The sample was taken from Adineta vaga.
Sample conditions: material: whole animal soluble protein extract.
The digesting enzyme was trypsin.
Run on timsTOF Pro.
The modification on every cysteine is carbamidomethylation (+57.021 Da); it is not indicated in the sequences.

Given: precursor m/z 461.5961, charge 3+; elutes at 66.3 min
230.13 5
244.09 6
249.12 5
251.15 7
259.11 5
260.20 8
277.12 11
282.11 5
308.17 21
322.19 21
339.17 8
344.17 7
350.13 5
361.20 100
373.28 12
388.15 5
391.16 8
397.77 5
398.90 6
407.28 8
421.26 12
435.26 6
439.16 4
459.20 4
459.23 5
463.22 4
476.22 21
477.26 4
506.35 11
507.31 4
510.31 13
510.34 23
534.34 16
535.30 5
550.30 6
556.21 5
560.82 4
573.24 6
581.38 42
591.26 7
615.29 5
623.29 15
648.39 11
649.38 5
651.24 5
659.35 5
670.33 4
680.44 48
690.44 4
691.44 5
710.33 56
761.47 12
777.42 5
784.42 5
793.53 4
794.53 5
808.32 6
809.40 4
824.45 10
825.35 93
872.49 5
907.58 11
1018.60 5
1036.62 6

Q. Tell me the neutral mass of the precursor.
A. A neutral mass of 1381.766 Da follows from (m/z − 1.00728) × 3.

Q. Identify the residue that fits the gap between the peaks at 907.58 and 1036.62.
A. The difference is 129.04, which corresponds to glutamate (E), residue mass 129.04.

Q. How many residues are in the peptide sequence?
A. 12 residues long.

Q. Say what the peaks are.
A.
ion	m/z
y2 +IK	260.20
y3 +L	373.28
y4 +H	510.34
y5 +A	581.38
y6 +V	680.44
y7 +L	793.53
y8 +N	907.58
y9 +E	1036.62
b4	476.22
y9-H2O	1018.60
y9-NH3++	510.31
b5-NH3	573.24
internal VAH	308.17
internal AHL	322.19
internal FEN	391.16
internal LVAH	421.26

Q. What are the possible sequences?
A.
- AQFENLVAHLIK	0.99

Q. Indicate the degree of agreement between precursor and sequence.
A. Using the theoretical m/z of 461.5979, one obtains an error of -3.8 ppm.

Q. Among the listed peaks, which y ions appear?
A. y2, y3, y4, y5, y6, y7, y8 and y9.